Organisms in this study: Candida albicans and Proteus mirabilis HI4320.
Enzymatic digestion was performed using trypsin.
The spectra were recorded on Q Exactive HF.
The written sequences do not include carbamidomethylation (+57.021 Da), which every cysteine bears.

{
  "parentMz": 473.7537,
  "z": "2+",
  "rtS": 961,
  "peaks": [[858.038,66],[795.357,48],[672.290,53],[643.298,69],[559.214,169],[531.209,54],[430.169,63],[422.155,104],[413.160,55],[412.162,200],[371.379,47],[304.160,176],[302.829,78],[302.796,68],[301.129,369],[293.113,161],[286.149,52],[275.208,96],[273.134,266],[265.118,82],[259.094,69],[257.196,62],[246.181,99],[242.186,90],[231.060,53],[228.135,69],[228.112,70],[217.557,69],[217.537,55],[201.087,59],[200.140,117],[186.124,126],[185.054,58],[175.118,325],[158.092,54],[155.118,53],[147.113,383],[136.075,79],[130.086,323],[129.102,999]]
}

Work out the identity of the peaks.
147.113 -> y1 +K; 275.208 -> y2 +K; 301.129 -> b2 +HY; 430.169 -> b3 +E; 559.214 -> b4 +E; 672.290 -> b5 +L; 129.102 -> y1-H2O; 130.086 -> y1-NH3; 257.196 -> y2-H2O; 412.162 -> b3-H2O; 273.134 -> a2; 422.155 -> YEE internal; 136.075 -> immonium Y

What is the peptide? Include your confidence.
HYEELKK
Estimated probability: 98%

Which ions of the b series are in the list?
b2, b3, b4 and b5.

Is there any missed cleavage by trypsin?
1 missed: after K6.

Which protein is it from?
Cytochrome bo(3) ubiquinol oxidase subunit 1 (cyoB, B4EU45, Proteus mirabilis), residues 650 to 656.